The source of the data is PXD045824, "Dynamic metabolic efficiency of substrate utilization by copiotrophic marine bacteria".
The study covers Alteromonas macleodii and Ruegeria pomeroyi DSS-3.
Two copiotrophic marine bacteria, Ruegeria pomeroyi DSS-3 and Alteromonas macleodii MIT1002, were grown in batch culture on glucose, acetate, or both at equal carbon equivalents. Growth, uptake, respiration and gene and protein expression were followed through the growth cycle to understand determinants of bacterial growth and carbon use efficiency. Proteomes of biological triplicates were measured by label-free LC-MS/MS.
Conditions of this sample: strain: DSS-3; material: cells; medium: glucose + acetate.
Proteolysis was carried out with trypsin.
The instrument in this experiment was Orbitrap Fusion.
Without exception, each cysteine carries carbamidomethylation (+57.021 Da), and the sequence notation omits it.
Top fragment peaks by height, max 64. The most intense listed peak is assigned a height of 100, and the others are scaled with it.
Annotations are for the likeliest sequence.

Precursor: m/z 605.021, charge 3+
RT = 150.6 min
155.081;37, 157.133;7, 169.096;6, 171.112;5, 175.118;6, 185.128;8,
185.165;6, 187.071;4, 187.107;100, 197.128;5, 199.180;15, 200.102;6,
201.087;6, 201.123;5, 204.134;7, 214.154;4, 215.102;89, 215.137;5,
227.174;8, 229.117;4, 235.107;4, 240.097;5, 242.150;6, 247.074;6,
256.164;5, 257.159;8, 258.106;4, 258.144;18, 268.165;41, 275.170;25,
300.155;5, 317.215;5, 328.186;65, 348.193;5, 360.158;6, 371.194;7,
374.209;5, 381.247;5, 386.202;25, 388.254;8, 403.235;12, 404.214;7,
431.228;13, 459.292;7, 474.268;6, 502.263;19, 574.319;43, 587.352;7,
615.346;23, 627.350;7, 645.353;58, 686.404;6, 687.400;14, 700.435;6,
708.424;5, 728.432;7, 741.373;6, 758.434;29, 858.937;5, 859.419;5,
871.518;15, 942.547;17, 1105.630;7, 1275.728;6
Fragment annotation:
y2 +QK 275.17
y3 +E 404.21
y5 +GL 574.32
y6 +A 645.35
y7 +L 758.43
y8 +L 871.52
y10 +YA 1105.63
y12 +GL 1275.73
b2 +DV 215.10
b3 +L 328.19
b7 708.42
y2-18 257.16
y2-17 258.14
y3-18 386.20
y6-18 627.35
a2 187.11
int(PG) 155.08
int(AL-28) 157.13
int(GL) 171.11
int(AL) 185.13
int(LL-28) 199.18
int(LL) 227.17
int(YA) 235.11
int(EQ-18) 240.10
int(LAG) 242.15
int(EQ) 258.11
int(LPG) 268.17
int(GLE) 300.16
int(LYA) 348.19
int(LEQ) 371.19
int(LLPG) 381.25
int(PGLY) 431.23
int(PGLYA) 502.26
int(PGLYAL) 615.35
Hits:
- DVLLPGLYALLAGLEQK (prob. 0.99)
Mods: none
Protein: Fumarate hydratase class II (fumC, Q5LS64)
Precursor neutral mass: 1812.041 Da
Order not fixed by the main ion series: D1-V2, L4-P5, G6-L7, Y8-A9, G13-L14, Q16-K17